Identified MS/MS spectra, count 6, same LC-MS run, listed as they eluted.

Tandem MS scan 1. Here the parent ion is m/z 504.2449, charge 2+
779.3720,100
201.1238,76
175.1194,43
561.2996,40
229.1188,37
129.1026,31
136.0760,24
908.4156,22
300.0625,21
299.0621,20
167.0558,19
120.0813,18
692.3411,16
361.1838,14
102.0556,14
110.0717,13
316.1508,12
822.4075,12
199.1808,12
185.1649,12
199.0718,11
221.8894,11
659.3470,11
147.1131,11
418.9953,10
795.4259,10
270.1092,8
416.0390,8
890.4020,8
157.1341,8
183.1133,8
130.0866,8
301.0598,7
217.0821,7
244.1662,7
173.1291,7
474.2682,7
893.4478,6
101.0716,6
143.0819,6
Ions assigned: [(175.1194, "y1+"), (361.1838, "y3+"), (474.2682, "y4+"), (561.2996, "y5+"), (692.3411, "y6+"), (779.3720, "y7+"), (908.4156, "y8+"), (229.1188, "b2+"), (316.1508, "b3+"), (890.4020, "y8-H2O+"), (201.1238, "a2+"), (199.0718, "internal ES-H2O"), (217.0821, "internal ES"), (102.0556, "imm E")]
Best match: VESMSLADR (firm)

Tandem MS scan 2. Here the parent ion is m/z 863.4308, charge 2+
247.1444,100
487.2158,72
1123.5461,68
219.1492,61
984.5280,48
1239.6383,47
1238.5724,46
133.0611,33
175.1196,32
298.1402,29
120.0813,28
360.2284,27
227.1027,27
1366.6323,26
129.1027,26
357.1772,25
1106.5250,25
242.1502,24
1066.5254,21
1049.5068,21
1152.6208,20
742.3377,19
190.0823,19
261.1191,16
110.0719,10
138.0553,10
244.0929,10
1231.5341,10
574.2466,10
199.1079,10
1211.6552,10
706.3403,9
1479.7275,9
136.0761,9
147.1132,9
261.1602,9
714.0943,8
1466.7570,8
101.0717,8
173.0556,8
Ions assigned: [(133.0611, "y1+"), (190.0823, "y2+"), (261.1191, "y3+"), (487.2158, "y5+"), (574.2466, "y6+"), (742.3377, "y8+"), (1066.5254, "y11+"), (1123.5461, "y12+"), (1238.5724, "y13+"), (1366.6323, "y14+"), (1479.7275, "y15+"), (247.1444, "b2+"), (360.2284, "b3+"), (984.5280, "b9+"), (1152.6208, "b11+"), (1239.6383, "b12+"), (173.0556, "y2-NH3+"), (244.0929, "y3-NH3+"), (1049.5068, "y11-NH3+"), (1106.5250, "y12-NH3+"), (219.1492, "a2+"), (1211.6552, "a12+"), (199.1079, "internal PE-CO"), (227.1027, "internal PE"), (242.1502, "internal LQ"), (261.1602, "internal FL"), (298.1402, "internal PEA"), (357.1772, "internal LQD"), (101.0717, "imm Q"), (120.0813, "imm F")]
Best match: VFLQDGPARPASPEAGN (firm)

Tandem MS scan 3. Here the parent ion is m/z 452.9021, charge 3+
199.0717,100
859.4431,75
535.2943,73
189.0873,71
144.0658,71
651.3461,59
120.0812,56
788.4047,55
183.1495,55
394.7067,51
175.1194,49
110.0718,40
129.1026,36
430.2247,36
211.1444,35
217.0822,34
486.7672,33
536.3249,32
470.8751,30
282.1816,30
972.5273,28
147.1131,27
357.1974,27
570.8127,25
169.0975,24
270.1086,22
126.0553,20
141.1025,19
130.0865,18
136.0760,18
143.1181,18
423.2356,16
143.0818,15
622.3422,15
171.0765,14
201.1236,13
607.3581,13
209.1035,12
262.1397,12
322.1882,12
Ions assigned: [(175.1194, "y1+"), (322.1882, "y2+"), (423.2356, "y3+"), (536.3249, "y4+"), (651.3461, "y5+"), (788.4047, "y6+"), (394.7067, "y6++"), (859.4431, "y7+"), (430.2247, "y7++"), (972.5273, "y8+"), (486.7672, "y8++"), (535.2943, "y9++"), (357.1974, "y9+++"), (570.8127, "y10++"), (217.0822, "b2+"), (199.0717, "b2-H2O+"), (270.1086, "b3-H2O+"), (189.0873, "a2+"), (141.1025, "internal AP-CO"), (169.0975, "internal AP"), (183.1495, "internal PL-CO"), (209.1035, "internal AH"), (211.1444, "internal PL"), (282.1816, "internal APL"), (110.0718, "imm H"), (120.0812, "imm F")]
Best match: N(+0.98)TAPLAHDLTFR (firm)

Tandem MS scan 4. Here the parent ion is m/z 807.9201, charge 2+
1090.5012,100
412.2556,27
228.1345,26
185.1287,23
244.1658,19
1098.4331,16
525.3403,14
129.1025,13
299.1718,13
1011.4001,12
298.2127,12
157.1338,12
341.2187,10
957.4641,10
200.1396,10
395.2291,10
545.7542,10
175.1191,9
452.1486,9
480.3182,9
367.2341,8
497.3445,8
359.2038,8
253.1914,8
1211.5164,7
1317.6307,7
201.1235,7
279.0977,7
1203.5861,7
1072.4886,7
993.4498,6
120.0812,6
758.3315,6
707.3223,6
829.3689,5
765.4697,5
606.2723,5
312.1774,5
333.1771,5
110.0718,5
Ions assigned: [(333.1771, "y3+"), (606.2723, "y6+"), (707.3223, "y7+"), (993.4498, "y10+"), (1090.5012, "y11+"), (545.7542, "y11++"), (1203.5861, "y12+"), (1317.6307, "y13+"), (185.1287, "b2+"), (298.2127, "b3+"), (412.2556, "b4+"), (525.3403, "b5+"), (1072.4886, "y11-H2O+"), (395.2291, "b4-NH3+"), (157.1338, "a2+"), (497.3445, "a5+"), (200.1396, "internal AK"), (228.1345, "internal LN"), (341.2187, "internal LLN")]
Best match: ALLNLPGTQTSGEAKD (firm)

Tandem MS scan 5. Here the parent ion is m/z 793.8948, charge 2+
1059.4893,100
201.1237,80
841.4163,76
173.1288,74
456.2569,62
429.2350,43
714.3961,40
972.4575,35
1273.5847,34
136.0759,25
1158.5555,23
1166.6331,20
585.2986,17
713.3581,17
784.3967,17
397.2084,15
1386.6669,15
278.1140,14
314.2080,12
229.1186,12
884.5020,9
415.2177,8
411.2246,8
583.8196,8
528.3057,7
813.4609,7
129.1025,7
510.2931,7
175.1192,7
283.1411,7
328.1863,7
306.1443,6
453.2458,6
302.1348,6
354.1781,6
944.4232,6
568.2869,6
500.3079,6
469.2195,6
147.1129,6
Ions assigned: [(456.2569, "y4+"), (585.2986, "y5+"), (713.3581, "y6+"), (784.3967, "y7+"), (841.4163, "y8+"), (972.4575, "y9+"), (1059.4893, "y10+"), (1158.5555, "y11+"), (1273.5847, "y12+"), (1386.6669, "y13+"), (201.1237, "b2+"), (314.2080, "b3+"), (429.2350, "b4+"), (528.3057, "b5+"), (411.2246, "b4-H2O+"), (510.2931, "b5-H2O+"), (173.1288, "a2+"), (500.3079, "a5+"), (229.1186, "internal LD"), (302.1348, "internal DVS"), (328.1863, "internal LDV"), (415.2177, "internal LDVS")]
Best match: SILDVSMGAQEPSRP (firm)

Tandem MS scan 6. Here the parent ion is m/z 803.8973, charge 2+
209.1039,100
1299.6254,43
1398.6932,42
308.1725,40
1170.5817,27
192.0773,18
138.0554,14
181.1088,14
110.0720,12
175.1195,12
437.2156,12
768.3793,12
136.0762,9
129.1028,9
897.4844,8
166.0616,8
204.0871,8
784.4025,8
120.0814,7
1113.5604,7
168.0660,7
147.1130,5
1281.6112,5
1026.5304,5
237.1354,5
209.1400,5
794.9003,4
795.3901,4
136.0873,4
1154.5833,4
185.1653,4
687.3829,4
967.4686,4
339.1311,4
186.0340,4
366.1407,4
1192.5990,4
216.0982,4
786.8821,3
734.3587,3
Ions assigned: [(175.1195, "y1+"), (784.4025, "y6+"), (897.4844, "y7+"), (1026.5304, "y8+"), (1113.5604, "y9+"), (1170.5817, "y10+"), (1299.6254, "y11+"), (1398.6932, "y12+"), (768.3793, "y13++"), (209.1039, "b2+"), (308.1725, "b3+"), (437.2156, "b4+"), (1281.6112, "y11-H2O+"), (181.1088, "a2+"), (794.9003, "precursor-H2O++"), (795.3901, "precursor-NH3++"), (209.1400, "internal HV-CO"), (237.1354, "internal HV"), (110.0720, "imm H"), (120.0814, "imm F")]
Best match: AHVEGSELSFEVFR (firm)

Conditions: The sample was prepared from Homo sapiens. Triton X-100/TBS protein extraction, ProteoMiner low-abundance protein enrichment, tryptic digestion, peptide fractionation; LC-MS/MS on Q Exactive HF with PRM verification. Recorded for this sample: material: bladder tissue; method: LC-MS/MS, Q Exactive HF. MS/MS fragmentation: HCD.